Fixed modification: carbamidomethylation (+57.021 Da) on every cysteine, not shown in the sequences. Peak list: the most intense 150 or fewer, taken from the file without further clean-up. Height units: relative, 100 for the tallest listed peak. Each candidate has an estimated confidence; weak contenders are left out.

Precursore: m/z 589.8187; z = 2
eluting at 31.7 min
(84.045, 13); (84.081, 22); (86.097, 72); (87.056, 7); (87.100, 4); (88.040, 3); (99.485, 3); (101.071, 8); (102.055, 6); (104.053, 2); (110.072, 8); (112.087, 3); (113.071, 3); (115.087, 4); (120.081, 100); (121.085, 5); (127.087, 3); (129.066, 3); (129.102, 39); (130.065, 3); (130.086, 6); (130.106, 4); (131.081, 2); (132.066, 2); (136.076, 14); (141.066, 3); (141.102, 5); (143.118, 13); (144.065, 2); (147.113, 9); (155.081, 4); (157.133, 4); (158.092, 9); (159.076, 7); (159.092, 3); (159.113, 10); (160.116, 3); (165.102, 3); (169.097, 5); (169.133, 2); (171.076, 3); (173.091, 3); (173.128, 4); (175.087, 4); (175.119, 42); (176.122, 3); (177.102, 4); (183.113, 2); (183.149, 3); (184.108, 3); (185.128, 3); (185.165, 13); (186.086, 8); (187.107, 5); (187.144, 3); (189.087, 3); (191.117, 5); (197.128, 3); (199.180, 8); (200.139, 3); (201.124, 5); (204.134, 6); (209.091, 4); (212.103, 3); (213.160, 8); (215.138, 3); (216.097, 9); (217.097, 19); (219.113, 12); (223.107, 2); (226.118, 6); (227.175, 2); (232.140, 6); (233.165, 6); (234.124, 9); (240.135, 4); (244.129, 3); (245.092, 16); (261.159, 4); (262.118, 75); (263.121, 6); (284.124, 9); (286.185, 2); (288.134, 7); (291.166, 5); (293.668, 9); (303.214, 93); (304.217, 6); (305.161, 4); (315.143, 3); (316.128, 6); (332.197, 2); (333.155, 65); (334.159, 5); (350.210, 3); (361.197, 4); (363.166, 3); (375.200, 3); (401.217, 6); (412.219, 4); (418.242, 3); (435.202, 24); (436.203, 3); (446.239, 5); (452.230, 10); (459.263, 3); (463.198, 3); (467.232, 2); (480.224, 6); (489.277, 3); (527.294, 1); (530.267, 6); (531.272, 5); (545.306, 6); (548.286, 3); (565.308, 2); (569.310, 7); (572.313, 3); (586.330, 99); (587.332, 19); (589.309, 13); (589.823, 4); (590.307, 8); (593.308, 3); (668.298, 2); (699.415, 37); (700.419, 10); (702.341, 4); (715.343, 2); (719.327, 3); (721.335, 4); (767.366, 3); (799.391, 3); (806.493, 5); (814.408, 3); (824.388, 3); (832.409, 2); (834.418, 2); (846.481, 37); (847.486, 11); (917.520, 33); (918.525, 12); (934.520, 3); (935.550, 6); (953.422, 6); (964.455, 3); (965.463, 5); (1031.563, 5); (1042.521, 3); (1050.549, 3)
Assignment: FNAFLPADKR - almost certain
Molecular formula: C55H83N15O14 | Bonds covered: 9 of 9 | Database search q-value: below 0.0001 | Order not fixed by the main ion series: none
Peak assignments: 175.119 = y1, 303.214 = y2, 418.242 = y3, 489.277 = y4, 586.330 = y5, 293.668 = y5(2+), 699.415 = y6, 350.210 = y6(2+), 846.481 = y7, 917.520 = y8, 459.263 = y8(2+), 1031.563 = y9, 262.118 = b2, 333.155 = b3, 480.224 = b4, 593.308 = b5, 158.092 = y1-NH3, 286.185 = y2-NH3, 401.217 = y3-NH3, 245.092 = b2-NH3, 315.143 = b3-H2O, 316.128 = b3-NH3, 463.198 = b4-NH3, 234.124 = a2, 305.161 = a3, 452.230 = a4, 589.823 = precursor(2+), 141.102 = int. PA-CO, 169.097 = int. PA, 186.086 = int. NA, 191.117 = int. AF-CO, 219.113 = int. AF, 233.165 = int. FL-CO, 244.129 = int. DK, 261.159 = int. FL, 284.124 = int. PAD, 332.197 = int. AFL, 412.219 = int. PADK, 446.239 = int. NAFL, 84.081 = imm(K-NH3), 86.097 = imm(L/I), 87.056 = imm(N), 88.040 = imm(D), 112.087 = imm(R-NH3), 120.081 = imm(F), 87.100 = imm(L/I) 13C, 121.085 = imm(F) 13C, 176.122 = y1 13C, 263.121 = b2 13C, 304.217 = y2 13C, 334.159 = b3 13C, 587.332 = y5 13C, 700.419 = y6 13C, 847.486 = y7 13C, 918.525 = y8 13C

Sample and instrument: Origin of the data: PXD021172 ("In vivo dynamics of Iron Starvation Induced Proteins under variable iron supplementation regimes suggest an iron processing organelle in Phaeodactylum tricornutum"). Organism: Phaeodactylum tricornutum. Sample details: material: cells. Peptides were generated by digestion with trypsin. The experiment used Q Exactive Plus as its mass spectrometer.